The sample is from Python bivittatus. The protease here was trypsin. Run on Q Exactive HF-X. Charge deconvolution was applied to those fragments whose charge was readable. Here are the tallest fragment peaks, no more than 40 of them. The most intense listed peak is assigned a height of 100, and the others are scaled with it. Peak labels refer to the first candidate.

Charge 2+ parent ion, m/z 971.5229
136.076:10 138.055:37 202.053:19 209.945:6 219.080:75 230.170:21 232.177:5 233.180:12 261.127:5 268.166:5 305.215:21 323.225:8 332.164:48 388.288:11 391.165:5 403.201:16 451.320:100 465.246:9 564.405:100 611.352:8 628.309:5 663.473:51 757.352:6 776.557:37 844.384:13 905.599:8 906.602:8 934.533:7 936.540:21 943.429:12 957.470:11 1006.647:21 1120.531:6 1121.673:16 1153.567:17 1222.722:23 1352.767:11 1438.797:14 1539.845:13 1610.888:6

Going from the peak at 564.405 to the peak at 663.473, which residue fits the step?
A gap of 99.068 fits valine (V), residue mass 99.068.

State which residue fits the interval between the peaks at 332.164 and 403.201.
Subtraction gives 71.037, which matches the residue mass of alanine (A) (71.037).

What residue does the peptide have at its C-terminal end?
K, lysine.

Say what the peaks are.
451.320	y1 +K[+304.2071]
564.405	y2 +I
663.473	y3 +V
776.557	y4 +L
905.599	y5 +E
1006.647	y6 +T
1121.673	y7 +D
1222.722	y8 +T
1438.797	y10 +SE
1539.845	y11 +T
1610.888	y12 +A
219.080	b2 +AM[+15.9949]
332.164	b3 +I
403.201	b4 +A
268.166	b3-CH4SO
261.127	int(M[+15.9949]I)
305.215	cleaved tag
906.602	y5 13C

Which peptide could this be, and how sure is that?
1. AM[+15.9949]IATSETDTELVIK[+304.2071], probability 99%

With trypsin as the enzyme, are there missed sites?
Zero.

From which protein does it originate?
Titin (TTN, A0A9F5I8Y1), residues 29475 to 29489.